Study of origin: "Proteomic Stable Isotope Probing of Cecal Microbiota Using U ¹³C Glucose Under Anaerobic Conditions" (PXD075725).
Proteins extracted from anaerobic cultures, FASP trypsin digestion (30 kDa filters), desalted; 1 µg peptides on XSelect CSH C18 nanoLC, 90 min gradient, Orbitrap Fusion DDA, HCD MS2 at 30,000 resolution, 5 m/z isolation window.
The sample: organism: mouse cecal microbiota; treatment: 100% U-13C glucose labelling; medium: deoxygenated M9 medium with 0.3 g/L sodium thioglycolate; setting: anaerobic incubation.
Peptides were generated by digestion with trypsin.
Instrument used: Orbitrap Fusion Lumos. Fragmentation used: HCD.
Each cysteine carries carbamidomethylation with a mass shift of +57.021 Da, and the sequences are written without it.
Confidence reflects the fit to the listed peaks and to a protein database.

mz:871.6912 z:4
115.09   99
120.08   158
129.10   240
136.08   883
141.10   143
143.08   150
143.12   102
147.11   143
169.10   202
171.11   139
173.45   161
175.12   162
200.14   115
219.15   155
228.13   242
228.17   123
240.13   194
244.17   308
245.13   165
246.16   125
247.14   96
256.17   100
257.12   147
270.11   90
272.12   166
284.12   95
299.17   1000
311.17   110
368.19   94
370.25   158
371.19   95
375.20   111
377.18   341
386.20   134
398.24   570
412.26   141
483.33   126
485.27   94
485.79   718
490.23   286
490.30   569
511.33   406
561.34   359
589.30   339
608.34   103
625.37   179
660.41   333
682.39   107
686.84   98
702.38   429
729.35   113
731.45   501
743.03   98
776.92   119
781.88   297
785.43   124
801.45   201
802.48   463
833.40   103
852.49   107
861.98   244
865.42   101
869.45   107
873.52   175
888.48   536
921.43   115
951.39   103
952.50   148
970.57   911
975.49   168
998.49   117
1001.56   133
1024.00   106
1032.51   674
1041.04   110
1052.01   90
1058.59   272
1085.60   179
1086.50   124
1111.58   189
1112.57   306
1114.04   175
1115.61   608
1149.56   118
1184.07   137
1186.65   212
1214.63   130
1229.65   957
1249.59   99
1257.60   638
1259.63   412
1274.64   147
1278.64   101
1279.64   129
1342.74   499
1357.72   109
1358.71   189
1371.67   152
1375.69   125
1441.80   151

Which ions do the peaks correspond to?
- 115.09: a2
- 120.08: Imm-F
- 129.10: y1-18
- 136.08: Imm-Y
- 143.08: b2
- 147.11: y1
- 228.13: int VGA
- 228.17: y2-18
- 240.13: int PAA
- 272.12: b3
- 284.12: int DPA
- 311.17: int PAAA
- 371.19: b4
- 377.18: b8-17^2+
- 485.79: y10^2+
- 490.30: y4
- 561.34: y5
- 660.41: y6
- 731.45: y7
- 743.03: b20^3+
- 802.48: y8
- 869.45: b9
- 873.52: y9
- 970.57: y10
- 975.49: b18^2+
- 998.49: b10
- 1024.00: b19-17^2+
- 1032.51: b19^2+
- 1085.60: y11
- 1111.58: b11
- 1114.04: b20^2+
- 1149.56: b21^2+
- 1186.65: y12
- 1257.60: b23^2+
- 1274.64: b12
- 1375.69: b13

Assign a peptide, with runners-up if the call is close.
AAEVGADRVELYTKPYADNYATDPAAAVAPFVK
Reliability: confident
Other contenders: none found
Likely co-fragmented peptide: VAQVLNGGLSVIVDEAR [z=2] - b2 171.11, y1 175.12, y2 246.16, b3 299.17, y3 375.20, b4 398.24, y4 490.23, b5 511.33, y5 589.30, b6 625.37, b7 682.39, y6 702.38, y7 801.45, b9 852.49, y8 888.48, y9 1001.56, y10 1058.59, y11 1115.61, y12 1229.65, y13 1342.74, y14 1441.80